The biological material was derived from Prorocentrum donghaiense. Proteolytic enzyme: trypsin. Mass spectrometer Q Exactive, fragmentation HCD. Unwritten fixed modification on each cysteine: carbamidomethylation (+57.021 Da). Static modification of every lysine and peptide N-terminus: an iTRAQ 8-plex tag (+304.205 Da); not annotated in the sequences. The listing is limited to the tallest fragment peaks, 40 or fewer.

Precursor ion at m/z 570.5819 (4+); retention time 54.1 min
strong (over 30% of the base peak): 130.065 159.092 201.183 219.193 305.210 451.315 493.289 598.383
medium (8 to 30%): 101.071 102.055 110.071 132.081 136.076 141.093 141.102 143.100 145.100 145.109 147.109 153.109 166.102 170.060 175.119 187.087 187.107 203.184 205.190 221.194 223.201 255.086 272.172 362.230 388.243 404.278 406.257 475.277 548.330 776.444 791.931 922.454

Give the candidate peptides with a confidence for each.
TSWQDLKDVFK (very strong, 99%)

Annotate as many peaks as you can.
imm(Q) (101.071), imm(W) (159.092), whole tag (305.210), b1 (406.257), y1 (451.315), b2-H2O (475.277), b2 (493.289), y2 (598.383), int DLKD (776.444), b8++ (791.931), b5 (922.454)

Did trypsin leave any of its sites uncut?
Missed after K7; count 1.

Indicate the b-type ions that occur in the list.
b1, b2, b5 and b8.